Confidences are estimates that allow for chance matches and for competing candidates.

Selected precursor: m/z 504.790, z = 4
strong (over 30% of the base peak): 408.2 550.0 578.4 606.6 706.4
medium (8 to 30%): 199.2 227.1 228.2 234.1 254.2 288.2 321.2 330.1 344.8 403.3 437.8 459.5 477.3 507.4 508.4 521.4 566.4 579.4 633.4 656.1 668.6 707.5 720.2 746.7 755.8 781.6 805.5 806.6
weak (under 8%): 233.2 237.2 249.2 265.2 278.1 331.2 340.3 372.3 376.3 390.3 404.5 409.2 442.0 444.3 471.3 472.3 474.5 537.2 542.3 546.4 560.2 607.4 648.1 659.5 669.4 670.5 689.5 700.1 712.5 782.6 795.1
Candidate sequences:
1) KKTAGPSVSELIVQAVSSSK (prob. 90%)
PTMs: none
Molecular formula: C87H154N24O30
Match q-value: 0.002
Protein's organism: Ovis aries
Measured neutral mass: 2015.131 Da
Order not fixed by the main ion series: K1-S7, V8-L11, S19-K20
Identified fragments: [(606.6, "b12++"), (578.4, "y6"), (706.4, "y7"), (550.0, "b11++"), (408.2, "y4"), (321.2, "y3"), (579.4, "y6 iso1"), (805.5, "y8"), (707.5, "y7 iso1"), (403.3, "y8++"), (656.1, "b13++"), (720.2, "b14++"), (234.1, "y2"), (566.4, "b6-NH3 or b17+++"), (806.6, "y8 iso1"), (746.7, "b15-H2O++"), (254.2, "y5++"), (507.4, "y5 or y10-H2O++"), (340.3, "b3-H2O"), (409.2, "y4 iso1"), (670.5, "b7")]

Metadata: Sample species: Ovis aries. Conditions of this sample: strain: Ile-de-France; material: granulosa cells from preovulatory follicles; fraction: gel band 3. The digesting enzyme was trypsin. Instrument of acquisition: LTQ Orbitrap Velos. Low-resolution MS/MS; allow 0.5 m/z on fragment masses.